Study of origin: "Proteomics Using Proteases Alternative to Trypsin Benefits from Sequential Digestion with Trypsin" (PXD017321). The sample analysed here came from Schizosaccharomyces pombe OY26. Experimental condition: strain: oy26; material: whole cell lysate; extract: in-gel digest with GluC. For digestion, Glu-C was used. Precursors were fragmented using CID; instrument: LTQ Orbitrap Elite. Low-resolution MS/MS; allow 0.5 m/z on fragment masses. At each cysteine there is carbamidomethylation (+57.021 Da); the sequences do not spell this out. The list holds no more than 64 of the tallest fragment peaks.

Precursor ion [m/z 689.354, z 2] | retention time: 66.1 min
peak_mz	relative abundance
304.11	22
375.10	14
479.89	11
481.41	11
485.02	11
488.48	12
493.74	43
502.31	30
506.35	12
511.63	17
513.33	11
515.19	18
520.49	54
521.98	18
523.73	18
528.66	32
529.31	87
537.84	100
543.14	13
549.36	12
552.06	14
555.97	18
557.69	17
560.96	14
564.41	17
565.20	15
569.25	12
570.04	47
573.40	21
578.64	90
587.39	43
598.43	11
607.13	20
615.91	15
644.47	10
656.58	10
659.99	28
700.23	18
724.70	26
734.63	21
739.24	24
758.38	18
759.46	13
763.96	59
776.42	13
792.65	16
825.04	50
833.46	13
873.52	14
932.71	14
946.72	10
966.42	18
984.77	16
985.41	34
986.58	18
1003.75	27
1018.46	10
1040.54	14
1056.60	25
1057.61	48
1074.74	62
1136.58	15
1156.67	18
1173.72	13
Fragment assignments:
- y_3+, 304.11
- b_4-NH3+, 481.41
- y_5+, 488.48
- b_9++, 537.84
- b_10++, 587.39
- b_5-NH3+, 644.47
- b_6+, 776.42
- b_7-NH3+, 873.52
- b_8+, 1003.75
- b_9-H2O+, 1056.60
- b_9+, 1074.74
- y_10+, 1136.58
- b_10-NH3+, 1156.67
- b_10+, 1173.72
Candidate sequences: {"QIKQYDNLAVGE": 0.99}
Modifications: none; Chemical formula: C60H96N16O21; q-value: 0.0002; Source protein: Mitochondrial import receptor subunit tom5 (tom5, G2TRP7); Protein's organism: Schizosaccharomyces pombe; Observed mass: 1376.693 Da